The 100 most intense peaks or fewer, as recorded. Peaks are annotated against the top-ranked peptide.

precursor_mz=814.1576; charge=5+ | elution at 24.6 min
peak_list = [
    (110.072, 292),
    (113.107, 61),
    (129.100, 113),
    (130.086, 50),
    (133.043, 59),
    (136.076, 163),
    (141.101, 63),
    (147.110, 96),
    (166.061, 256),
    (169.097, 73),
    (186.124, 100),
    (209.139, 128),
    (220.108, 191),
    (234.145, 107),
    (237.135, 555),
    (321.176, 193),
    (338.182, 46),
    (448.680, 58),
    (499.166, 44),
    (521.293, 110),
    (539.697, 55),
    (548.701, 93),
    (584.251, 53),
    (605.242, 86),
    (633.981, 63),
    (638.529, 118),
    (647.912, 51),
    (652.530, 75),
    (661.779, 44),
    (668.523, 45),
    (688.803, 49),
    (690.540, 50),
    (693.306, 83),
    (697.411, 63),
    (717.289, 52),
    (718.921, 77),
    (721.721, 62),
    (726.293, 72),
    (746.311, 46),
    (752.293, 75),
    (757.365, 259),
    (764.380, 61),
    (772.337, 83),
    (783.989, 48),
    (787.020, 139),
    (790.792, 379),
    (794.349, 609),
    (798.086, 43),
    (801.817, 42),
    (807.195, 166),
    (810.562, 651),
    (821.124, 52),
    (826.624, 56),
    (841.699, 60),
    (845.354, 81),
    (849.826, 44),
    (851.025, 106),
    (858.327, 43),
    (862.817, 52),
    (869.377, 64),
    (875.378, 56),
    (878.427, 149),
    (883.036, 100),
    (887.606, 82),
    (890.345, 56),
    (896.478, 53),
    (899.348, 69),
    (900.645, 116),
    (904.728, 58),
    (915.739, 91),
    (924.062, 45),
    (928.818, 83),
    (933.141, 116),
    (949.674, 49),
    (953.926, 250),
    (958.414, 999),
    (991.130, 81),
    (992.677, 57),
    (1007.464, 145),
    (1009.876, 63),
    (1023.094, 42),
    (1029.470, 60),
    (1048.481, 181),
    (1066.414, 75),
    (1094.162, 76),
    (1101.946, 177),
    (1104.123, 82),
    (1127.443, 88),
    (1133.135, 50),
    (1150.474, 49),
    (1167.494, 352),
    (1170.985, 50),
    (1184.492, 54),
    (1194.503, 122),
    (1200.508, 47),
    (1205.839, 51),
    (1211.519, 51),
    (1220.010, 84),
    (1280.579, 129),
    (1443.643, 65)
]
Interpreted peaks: 147.110 = y1 +K; 234.145 = y2 +S; 321.176 = y3 +S; 521.293 = y5 +SI; 764.380 = y7 +QD; 878.427 = y8 +N; 1007.464 = y9 +E; 1167.494 = y10 +C[+57.0215]; 584.251 = y10++; 1280.579 = y11 +I; 1443.643 = y12 +Y; 757.365 = y19+++; 915.739 = y23+++; 991.130 = y25+++ +LL; 1029.470 = y26+++ +D; 1048.481 = y27+++ +G; 1094.162 = y28+++ +H; 794.349 = y33^5; 237.135 = b2 +VH; 338.182 = b3 +T; 548.701 = b9++; 605.242 = b10++ +L; 661.779 = b11++ +L; 899.348 = b15++; 1184.492 = b20++; 1220.010 = b21++ +A; 875.378 = b22+++ +K[+57.0215]; 130.086 = y1-NH3; 1150.474 = y10-NH3; 539.697 = b9-H2O++; 890.345 = b15-H2O++; 209.139 = a2; 810.562 = parent-H2O^5; 110.072 = imm(H); 133.043 = imm(C(cam)); 136.076 = imm(Y)
Rank 1: VHTEC[+57.0215]C[+57.0215]HGDLLEC[+57.0215]ADDRADLAK[+57.0215]YIC[+57.0215]ENQDSISSK [85%]
Mods: carbamidomethylation on C5, carbamidomethylation on C6, carbamidomethylation on C13, carbamidomethylation on K22 and carbamidomethylation on C25; Formula: C164H260N50O63S4; Calculated monoisotopic mass: 4065.7561 Da; Cleavages seen: 22 of 33; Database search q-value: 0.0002; Protein: Albumin (ALB, P02768); Protein positions: 265-298; Protein's organism: Homo sapiens; Precursor neutral mass: 4065.752 Da

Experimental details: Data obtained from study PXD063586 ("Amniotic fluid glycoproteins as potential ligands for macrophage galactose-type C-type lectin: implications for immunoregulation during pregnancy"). The sample was prepared from Homo sapiens. Conditions of this sample: material: amniotic fluid. The protease used was trypsin. These spectra were measured on Orbitrap Exploris 480.